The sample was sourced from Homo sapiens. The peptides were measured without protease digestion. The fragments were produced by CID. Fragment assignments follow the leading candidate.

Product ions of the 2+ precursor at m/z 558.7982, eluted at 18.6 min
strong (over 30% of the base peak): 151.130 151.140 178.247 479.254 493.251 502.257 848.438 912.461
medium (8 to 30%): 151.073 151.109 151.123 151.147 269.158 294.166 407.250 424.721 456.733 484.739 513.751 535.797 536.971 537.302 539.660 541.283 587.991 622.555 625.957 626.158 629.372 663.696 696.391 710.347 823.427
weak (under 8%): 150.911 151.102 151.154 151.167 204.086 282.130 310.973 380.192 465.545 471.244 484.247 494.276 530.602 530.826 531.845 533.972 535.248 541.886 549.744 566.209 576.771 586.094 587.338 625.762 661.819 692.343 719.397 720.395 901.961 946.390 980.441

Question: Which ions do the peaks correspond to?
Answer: y2 269.158, y6 710.347, y7 823.427, b2 294.166, b3 407.250, b6 719.397, b7 848.438, b7(2+) 424.721, b8(2+) 493.251, y3-H2O 380.192, y6-H2O 692.343, b5-H2O 587.338, b8-H2O(2+) 484.247, b8-NH3(2+) 484.739

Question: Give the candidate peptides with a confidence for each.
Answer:
1. HRIPTNEHL	0.99

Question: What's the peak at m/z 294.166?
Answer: The ion at m/z 294.166 is b2, corresponding to the first 2 residues (HR), charge 1+.

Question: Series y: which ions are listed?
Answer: y2, y6 and y7.